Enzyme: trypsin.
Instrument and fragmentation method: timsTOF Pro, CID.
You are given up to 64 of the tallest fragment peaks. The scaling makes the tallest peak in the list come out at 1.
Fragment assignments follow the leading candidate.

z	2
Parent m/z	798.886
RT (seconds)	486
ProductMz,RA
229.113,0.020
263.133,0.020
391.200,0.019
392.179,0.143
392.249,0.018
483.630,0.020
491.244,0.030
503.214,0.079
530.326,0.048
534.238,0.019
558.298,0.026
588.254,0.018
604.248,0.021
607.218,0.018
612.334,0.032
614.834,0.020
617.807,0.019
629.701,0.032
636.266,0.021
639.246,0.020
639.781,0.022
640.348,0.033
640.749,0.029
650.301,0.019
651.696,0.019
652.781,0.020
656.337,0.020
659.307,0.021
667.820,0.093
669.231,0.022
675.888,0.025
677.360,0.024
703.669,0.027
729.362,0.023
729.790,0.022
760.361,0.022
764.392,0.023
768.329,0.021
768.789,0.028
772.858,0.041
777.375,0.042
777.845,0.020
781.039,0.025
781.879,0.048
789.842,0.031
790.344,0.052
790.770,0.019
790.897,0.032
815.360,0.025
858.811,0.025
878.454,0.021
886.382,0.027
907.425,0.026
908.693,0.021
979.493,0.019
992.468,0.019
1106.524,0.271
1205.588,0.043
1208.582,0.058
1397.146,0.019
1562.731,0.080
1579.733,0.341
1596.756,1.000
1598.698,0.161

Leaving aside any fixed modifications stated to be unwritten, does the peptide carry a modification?
Yes, oxidation on M9.

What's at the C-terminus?
Lysine (K)

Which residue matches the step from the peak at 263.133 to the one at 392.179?
A difference of 129.046 is observed; it matches glutamate (E), residue mass 129.043.

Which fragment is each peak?
y5 530.326, y6 +M[Oxidation] 677.360, y7 +S 764.392, y9 +NN 992.468, y10 +N 1106.524, y11 +V 1205.588, y12 2+ +E 667.820, b2 +YV 263.133, b3 +E 392.179, b4 +V 491.244, y12-NH3 2+ 659.307, b5-NH3 588.254, b7-H2O 815.360, prec 1596.756

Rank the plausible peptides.
YVEVNNNSM[Oxidation]LNVGK (high)

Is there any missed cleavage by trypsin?
Zero missed sites.

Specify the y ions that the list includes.
y5, y6, y7, y9, y10, y11 and y12.

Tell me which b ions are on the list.
b2, b3 and b4.

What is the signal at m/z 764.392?
The ion y7 gives the peak at m/z 764.392; it corresponds to the last 7 residues (SMLNVGK), charge 1+.